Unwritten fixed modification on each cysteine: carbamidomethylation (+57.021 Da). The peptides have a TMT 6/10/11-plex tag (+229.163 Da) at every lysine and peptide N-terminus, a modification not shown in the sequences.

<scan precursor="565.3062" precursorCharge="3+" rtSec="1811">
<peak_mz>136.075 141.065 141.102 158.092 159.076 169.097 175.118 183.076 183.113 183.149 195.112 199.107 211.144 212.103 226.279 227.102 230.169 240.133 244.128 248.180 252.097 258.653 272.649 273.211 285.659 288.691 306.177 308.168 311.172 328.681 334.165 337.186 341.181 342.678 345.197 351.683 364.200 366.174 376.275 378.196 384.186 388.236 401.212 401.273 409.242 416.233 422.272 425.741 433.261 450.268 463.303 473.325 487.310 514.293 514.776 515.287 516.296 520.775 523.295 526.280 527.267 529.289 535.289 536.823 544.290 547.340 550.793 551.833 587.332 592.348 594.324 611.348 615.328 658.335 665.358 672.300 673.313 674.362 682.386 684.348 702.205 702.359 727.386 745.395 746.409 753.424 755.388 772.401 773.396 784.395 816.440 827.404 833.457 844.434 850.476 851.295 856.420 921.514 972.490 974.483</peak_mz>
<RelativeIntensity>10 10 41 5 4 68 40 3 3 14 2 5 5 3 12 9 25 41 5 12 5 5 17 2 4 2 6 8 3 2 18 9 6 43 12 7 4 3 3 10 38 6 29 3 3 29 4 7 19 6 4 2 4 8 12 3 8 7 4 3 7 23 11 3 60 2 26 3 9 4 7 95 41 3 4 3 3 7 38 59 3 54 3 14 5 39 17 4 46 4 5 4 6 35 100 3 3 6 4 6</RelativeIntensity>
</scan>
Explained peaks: [(175.12, "y1"), (401.21, "y3"), (514.29, "y4"), (611.35, "y5"), (306.18, "y5²⁺"), (682.39, "y6"), (753.42, "y7"), (850.48, "y8"), (425.74, "y8²⁺"), (921.51, "y9"), (345.20, "b1"), (416.23, "b2"), (544.29, "b3"), (615.33, "b4"), (702.36, "b5"), (773.40, "b6"), (844.43, "b7"), (158.09, "y1-NH3"), (384.19, "y3-NH3"), (594.32, "y5-NH3"), (665.36, "y6-NH3"), (526.28, "b3-H2O"), (527.27, "b3-NH3"), (684.35, "b5-H2O"), (755.39, "b6-H2O"), (827.40, "b7-NH3"), (388.24, "a2"), (516.30, "a3"), (587.33, "a4"), (674.36, "a5"), (816.44, "a7"), (141.07, "int AS-H2O"), (141.10, "int AP-CO"), (159.08, "int AS"), (169.10, "int AP"), (183.15, "int PL-CO"), (199.11, "int PE-CO"), (211.14, "int PL"), (227.10, "int PE"), (240.13, "int AAP"), (311.17, "int AAPA"), (337.19, "int PAAP"), (450.27, "int PAAPL"), (230.17, "intact tag")]
What it could be:
* DAQASAAPAAPLPER	0.99
Modifications: only the fixed ones | Formula: C70[13C]4H121N20[15N]O24 | Monoisotopic mass: 1692.8998 Da | Error: -1.8 ppm | Bond coverage: 13 of 14 | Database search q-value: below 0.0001 | Taxon: Homo sapiens

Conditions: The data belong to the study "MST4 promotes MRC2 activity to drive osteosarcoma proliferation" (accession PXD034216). Sample: Homo sapiens. Cleavage enzyme: trypsin. The measurements used Orbitrap Fusion as the mass spectrometer and HCD for fragmentation.